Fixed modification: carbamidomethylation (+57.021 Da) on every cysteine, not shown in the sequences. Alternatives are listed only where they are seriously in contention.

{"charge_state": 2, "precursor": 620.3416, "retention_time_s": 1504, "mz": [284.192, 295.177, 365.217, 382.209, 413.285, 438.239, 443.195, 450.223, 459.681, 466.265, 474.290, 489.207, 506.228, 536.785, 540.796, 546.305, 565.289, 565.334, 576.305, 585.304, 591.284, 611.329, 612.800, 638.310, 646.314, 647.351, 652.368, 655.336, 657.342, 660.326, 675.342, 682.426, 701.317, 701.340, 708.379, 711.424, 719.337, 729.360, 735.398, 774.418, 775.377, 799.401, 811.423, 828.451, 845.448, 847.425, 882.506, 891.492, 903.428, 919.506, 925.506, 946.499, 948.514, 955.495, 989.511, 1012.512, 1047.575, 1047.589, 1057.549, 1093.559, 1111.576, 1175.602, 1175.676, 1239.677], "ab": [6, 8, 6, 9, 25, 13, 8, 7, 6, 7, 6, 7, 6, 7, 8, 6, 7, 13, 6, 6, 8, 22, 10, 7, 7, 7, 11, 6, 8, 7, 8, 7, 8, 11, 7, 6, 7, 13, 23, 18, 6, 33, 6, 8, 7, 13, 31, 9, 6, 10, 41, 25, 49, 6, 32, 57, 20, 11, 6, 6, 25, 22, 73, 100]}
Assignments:
- 365.22: y3
- 466.27: y4
- 565.33: y5
- 652.37: y6
- 799.40: y7
- 955.50: y9
- 1012.51: y10
- 1111.58: y11
- 675.34: b7
- 774.42: b8
- 438.24: b9²⁺
- 946.50: b10
- 1093.56: b11
- 735.40: y7-CH4SO
- 891.49: y9-CH4SO
- 948.51: y10-CH4SO
- 1047.58: y11-CH4SO
- 657.34: b7-H2O
- 882.51: b10-CH4SO
- 647.35: a7
- 611.33: parent-H2O²⁺
- 1239.68: parent
Best candidate: KVGGVM(+15.99)SVTAFK
P(correct): 99%
Modifications: oxidation on M6; Chemical formula: C55H94N14O16S; Precursor error: -0.5 ppm; Explained intensity: 51%; Bond coverage: 10 of 11; Residues whose order the peaks leave open: G4-V5

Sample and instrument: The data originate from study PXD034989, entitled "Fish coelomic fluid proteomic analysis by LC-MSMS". Protease used: trypsin. Data acquired on timsTOF Pro.